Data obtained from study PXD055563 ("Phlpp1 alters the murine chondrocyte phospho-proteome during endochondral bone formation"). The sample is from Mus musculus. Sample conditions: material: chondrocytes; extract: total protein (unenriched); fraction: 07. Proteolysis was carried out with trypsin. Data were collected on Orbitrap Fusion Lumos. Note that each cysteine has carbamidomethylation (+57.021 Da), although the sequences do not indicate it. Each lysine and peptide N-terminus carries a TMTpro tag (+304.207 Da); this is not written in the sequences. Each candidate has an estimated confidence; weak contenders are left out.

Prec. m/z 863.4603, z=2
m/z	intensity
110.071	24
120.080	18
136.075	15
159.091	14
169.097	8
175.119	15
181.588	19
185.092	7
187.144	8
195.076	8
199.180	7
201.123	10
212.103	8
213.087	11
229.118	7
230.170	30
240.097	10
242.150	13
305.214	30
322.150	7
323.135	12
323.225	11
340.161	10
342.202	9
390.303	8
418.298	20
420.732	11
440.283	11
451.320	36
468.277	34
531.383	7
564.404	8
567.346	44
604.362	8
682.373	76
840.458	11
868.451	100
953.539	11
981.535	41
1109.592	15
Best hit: YVN[+0.9840]WIQQTIAAN (prob. 0.99)
Formula: C73[13C]7H121N17[15N]2O23
Monoisotopic mass: 1724.9058 Da
Share of listed intensity explained: 55%
Cleavages seen: 6 of 11
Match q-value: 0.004
Measured neutral mass: 1724.906 Da
Stretches of unproven order: Q7-N12
Labelled peaks:
468.277: b1
567.346: b2
682.373: b3
868.451: b4
981.535: b5
1109.592: b6
840.458: y8-H2O
440.283: a1
953.539: a5
242.150: int(IQ)
136.075: Y immonium
159.091: W immonium
305.214: intact tag